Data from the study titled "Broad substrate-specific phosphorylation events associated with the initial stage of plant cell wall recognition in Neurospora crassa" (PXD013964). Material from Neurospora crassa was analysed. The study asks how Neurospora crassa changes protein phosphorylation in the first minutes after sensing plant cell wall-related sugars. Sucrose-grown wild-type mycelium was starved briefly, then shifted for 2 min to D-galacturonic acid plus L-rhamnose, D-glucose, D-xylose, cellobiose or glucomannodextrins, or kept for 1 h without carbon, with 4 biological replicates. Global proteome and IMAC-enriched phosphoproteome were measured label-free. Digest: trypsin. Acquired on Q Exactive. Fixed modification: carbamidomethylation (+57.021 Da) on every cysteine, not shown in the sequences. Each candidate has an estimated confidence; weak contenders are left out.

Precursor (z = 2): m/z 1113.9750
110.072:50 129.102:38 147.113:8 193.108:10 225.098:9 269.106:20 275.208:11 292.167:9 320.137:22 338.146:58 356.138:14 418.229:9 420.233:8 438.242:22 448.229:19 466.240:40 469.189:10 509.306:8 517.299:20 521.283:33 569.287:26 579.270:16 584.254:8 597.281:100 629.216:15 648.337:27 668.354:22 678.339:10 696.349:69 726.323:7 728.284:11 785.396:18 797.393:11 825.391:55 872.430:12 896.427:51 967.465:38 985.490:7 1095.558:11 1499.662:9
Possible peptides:
1) EAHMCVLNESCEEEAYKK: very likely, 90%
Mods: only the fixed ones
Molecular formula: C91H143N25O34S3
Monoisotopic mass: 2225.9391 Da
Error: -1.7 ppm
Share of listed intensity explained: 31%
Protein match: 40S ribosomal protein S12 (NCU06432, Q7RV74)
Position in protein: 61-78
Taxon: Neurospora crassa
Ion assignments:
  147.113 y1
  275.208 y2
  509.306 y4
  896.427 y7
  1499.662 y12
  338.146 b3
  469.189 b4
  629.216 b5
  728.284 b6
  129.102 y1-18
  320.137 b3-18
  110.072 immonium H